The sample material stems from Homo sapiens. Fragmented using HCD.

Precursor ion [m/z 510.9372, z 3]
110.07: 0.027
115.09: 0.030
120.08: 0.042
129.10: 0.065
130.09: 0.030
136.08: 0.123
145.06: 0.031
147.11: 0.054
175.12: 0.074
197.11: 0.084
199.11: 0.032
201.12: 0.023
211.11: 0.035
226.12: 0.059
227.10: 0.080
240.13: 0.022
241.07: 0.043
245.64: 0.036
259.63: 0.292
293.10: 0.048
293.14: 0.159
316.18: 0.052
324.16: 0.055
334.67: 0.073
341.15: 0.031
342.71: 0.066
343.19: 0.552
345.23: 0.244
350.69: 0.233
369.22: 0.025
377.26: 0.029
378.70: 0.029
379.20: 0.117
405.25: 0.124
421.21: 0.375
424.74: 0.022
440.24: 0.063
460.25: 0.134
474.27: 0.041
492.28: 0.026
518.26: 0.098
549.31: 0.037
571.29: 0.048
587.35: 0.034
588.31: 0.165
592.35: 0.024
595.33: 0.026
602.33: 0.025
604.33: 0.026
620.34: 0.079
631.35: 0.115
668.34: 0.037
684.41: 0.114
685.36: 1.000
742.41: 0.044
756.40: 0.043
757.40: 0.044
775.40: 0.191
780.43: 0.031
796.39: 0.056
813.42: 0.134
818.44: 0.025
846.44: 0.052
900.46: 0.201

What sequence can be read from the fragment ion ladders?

For the precursor at m/z 510.9372 in charge state 3+, the neutral mass is 1529.790 Da.

y series from the C-terminal end, starting value H2O + H+ (19.018):
y1 175.12: +156.10 = R
y3 345.23: +170.11 = a gap that could be A + V, or G + L/I
y4 460.25: +115.02 = D
y5 588.31: +128.06 = Q
y6 685.36: +97.05 = P
y7 756.40: +71.04 = A
y8 813.42: +57.02 = G
y9 900.46: +87.04 = S
Gap from the last y ion to MH+: 630.34 = an unresolved gap

In the b series, reading runs from the N-terminus and begins at a proton (1.007):
b2 227.10: +226.09 = a gap that could be E + P
b3 324.16: +97.06 = P
b4 421.21: +97.05 = P
b5 518.26: +97.05 = P
b6 631.35: +113.09 = L/I
b8 775.40: +144.05 = a gap that could be G + S
b9 846.44: +71.04 = A

Combined: <226.09>PPPLSGAPQD<170.11>R. These steps give only the mass of each gap. Leu and Ile weigh the same, so both are written L.

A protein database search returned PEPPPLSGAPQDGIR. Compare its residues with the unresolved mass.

226.09: PE, 226.095 by calculation
170.11: GI, 170.106 by calculation
The peptide's calculated mass is 1529.784 Da.

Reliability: 0.99
Fragment annotation: y1+ +R (175.12), y3+ +GI (345.23), y4+ +D (460.25), y5+ +Q (588.31), y6+ +P (685.36), y6++ (343.19), y7+ +A (756.40), y7++ (378.70), y8+ +G (813.42), y9+ +S (900.46), y12++ +PPL (604.33), b2+ +PE (227.10), b3+ +P (324.16), b4+ +P (421.21), b5+ +P (518.26), b6+ +L (631.35), b8+ +SG (775.40), b9+ +A (846.44), y5-NH3+ (571.29), y6-NH3+ (668.34), y6-NH3++ (334.67), a2+ (199.11), a9+ (818.44), internal-SG (145.06), internal-LS (201.12), internal-PQ (226.12), internal-PQD (341.15), internal-PPPL (405.25), internal-PPPLS (492.28), internal-PPPLSG (549.31)